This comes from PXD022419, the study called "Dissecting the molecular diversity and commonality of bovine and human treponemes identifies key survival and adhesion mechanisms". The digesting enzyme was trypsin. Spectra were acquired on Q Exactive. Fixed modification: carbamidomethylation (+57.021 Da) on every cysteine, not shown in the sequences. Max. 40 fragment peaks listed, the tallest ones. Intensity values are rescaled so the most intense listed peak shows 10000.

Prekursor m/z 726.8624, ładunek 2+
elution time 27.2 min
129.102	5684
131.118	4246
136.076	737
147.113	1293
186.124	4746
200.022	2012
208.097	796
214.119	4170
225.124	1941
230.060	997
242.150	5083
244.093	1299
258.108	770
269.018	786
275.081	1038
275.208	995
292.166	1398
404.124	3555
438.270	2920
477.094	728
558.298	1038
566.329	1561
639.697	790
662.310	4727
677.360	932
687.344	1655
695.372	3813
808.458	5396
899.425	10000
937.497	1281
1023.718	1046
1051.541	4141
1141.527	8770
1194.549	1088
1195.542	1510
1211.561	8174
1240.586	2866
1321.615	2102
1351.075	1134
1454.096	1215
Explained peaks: y1 +K 147.113, y2 +K 275.208, y3 +Y 438.270, y4 +Q 566.329, y5 +E 695.372, y6 +I 808.458, y7 +E 937.497, y8 +N 1051.541, b2 +IQ 242.150, y1-H2O 129.102, y5-H2O 677.360, y9-NH3 1194.549, y10-H2O 1321.615, b2-NH3 225.124, int(CNE) 404.124, Y immonium 136.076
Best match: IQCNEIEQYKK
Probability correct: 0.99
Molecular formula: C62H101N17O21S
Intensity explained: 39%
Cleavages seen: 9 of 10
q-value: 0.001
Order not shown by the fragments: I1-Q2